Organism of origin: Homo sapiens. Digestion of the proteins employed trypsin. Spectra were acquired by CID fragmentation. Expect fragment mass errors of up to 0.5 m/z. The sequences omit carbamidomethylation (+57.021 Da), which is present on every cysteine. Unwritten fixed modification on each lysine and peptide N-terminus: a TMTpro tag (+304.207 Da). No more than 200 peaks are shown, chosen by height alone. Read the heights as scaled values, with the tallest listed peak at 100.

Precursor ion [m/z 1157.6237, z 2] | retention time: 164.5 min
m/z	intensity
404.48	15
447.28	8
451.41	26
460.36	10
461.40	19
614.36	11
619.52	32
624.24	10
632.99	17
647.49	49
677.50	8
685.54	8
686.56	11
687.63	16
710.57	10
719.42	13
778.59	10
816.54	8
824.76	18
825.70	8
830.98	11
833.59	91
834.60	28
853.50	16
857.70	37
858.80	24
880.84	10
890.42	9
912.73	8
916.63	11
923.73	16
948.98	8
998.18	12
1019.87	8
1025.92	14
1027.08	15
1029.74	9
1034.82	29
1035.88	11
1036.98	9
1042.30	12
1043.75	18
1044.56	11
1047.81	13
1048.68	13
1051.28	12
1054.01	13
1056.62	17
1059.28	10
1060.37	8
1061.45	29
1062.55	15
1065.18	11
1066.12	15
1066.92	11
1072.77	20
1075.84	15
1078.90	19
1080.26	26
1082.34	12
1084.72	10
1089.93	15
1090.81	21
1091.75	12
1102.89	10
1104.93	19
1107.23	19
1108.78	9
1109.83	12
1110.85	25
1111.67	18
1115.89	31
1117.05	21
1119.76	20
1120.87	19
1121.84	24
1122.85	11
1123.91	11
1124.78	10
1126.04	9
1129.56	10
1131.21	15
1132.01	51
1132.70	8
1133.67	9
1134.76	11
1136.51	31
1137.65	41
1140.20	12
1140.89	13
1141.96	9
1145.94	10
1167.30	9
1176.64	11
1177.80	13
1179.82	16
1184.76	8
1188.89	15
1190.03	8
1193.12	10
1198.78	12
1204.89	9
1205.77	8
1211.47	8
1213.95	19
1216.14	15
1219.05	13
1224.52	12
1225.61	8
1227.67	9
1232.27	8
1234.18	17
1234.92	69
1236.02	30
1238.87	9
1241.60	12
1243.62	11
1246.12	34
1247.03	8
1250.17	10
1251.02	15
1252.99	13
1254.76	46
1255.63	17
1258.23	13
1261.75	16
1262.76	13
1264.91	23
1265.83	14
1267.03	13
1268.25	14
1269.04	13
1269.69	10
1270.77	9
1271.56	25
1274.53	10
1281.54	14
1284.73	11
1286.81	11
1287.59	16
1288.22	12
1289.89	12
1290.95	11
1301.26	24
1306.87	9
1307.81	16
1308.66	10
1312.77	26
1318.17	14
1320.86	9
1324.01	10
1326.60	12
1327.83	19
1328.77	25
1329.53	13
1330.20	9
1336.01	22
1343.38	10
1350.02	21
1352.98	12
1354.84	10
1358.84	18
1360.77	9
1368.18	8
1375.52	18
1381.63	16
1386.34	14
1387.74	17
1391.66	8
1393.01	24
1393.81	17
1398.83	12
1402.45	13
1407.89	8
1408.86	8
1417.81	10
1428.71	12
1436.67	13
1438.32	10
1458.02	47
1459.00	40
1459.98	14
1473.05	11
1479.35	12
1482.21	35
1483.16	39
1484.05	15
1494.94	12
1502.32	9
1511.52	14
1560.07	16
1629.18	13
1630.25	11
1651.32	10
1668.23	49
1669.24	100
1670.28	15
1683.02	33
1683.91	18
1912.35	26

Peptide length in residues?
It has 18 residues.

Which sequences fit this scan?
VGWPLPAIEVDFPEGIDR (95%)

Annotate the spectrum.
y4 460.36
y6 686.56
y7 833.59
y9 1047.81
y11 1289.89
y13 1458.02
y15 1668.23
b1 404.48
b2 461.40
b3 647.49
b5 857.70
b7 1025.92
b11 1482.21
b12 1629.18
b15 1912.35
y7-17 816.54
a3 619.52
y7 isotope 834.60
b5 isotope 858.80
y11 isotope 1290.95
y13 isotope 1459.00
b11 isotope 1483.16
b12 isotope 1630.25